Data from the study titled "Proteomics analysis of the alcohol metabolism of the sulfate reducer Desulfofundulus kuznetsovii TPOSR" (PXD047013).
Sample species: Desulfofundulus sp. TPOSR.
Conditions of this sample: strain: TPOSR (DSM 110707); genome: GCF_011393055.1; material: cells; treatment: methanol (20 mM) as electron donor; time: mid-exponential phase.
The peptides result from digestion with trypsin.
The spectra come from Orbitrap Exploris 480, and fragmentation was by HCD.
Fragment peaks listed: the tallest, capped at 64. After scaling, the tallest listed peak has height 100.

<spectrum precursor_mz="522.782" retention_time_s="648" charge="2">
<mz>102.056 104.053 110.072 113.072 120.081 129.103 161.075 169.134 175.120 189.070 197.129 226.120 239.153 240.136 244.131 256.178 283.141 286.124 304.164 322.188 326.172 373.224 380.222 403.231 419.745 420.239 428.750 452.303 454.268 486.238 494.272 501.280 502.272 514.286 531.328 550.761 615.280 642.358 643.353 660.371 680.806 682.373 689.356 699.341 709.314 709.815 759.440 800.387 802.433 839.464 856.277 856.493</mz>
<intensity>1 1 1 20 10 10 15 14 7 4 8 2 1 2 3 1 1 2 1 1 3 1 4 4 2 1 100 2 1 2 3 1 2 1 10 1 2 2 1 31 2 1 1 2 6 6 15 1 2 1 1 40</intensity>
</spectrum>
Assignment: GMPVEKVER
Posterior probability: 99%
Modifications: none | Formula: C44H77N13O14S | Monoisotopic mass: 1043.5434 Da | Explained intensity: 75% | Cleavages seen: 8 of 8 | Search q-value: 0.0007 | Source protein: Uncharacterized protein (SAMN02745219_03543, A0A1M6MW32) | Order not shown by the fragments: none
Peak labels:
102.06  imm(E)
104.05  imm(M)
161.08  a2
169.13  internal PV-CO
175.12  y1
189.07  b2
197.13  internal PV
286.12  b3
304.16  y2
326.17  internal PVE
380.22  y6 2+
403.23  y3
419.75  y7-H2O 2+
420.24  y7-NH3 2+
428.75  y7 2+
454.27  internal PVEK
494.27  y8 2+
531.33  y4
642.36  y5-H2O
660.37  y5
759.44  y6
839.46  y7-NH3
856.49  y7